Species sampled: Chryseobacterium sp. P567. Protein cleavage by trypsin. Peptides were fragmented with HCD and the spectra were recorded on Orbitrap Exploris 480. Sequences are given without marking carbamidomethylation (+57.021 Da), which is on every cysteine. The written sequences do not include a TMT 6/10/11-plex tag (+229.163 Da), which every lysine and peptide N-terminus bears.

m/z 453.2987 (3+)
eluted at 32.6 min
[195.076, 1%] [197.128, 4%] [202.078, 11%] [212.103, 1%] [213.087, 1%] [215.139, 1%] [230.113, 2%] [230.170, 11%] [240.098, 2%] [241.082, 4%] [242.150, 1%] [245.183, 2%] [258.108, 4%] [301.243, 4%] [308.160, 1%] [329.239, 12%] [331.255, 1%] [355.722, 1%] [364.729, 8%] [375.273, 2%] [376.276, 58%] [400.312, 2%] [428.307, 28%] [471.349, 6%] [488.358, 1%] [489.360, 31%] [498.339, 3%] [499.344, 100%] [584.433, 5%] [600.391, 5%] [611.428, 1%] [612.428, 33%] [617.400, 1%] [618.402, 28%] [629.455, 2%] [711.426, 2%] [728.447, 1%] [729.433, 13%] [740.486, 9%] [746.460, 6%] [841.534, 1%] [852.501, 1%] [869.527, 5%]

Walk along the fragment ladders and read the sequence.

The precursor is at m/z 453.2987, its charge is 3+, and its neutral mass is 1356.874 Da.

y ions, from the C-terminus, starting at water plus a proton (19.018):
y1 376.276: +357.258 = K(+229.16)
y2 489.360: +113.084 = L/I
y3 618.402: +129.042 = E
y4 746.460: +128.058 = Q
MH+ minus the last y ion: 611.42 = a gap that this step does not resolve

In the b series, reading runs from the N-terminus and begins at a proton (1.007):
b1 329.239: +328.232 = V with the terminal +229.16
b2 428.307: +99.068 = V
b3 499.344: +71.037 = A
b4 612.428: +113.084 = L/I
b5 740.486: +128.058 = Q
b6 869.527: +129.041 = E
Gap from the last b ion to MH+ - H2O: 470.34 = maybe K(+229.16) + L/I; order not shown

The match is the peptide VVAIQEIK. Its calculated mass is 1356.875 Da. These steps cannot tell L from I.

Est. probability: 99%
Ions assigned:
376.276 y1
489.360 y2
245.183 y2^2
618.402 y3
746.460 y4
329.239 b1
428.307 b2
499.344 b3
612.428 b4
740.486 b5
869.527 b6
600.391 y3-H2O
728.447 y4-H2O
729.433 y4-NH3
364.729 y4-H2O^2
841.534 y5-H2O
852.501 b6-NH3
301.243 a1
400.312 a2
471.349 a3
584.433 a4
230.113 internal QE-CO
240.098 internal QE-H2O
242.150 internal IQ
258.108 internal QE
230.170 whole tag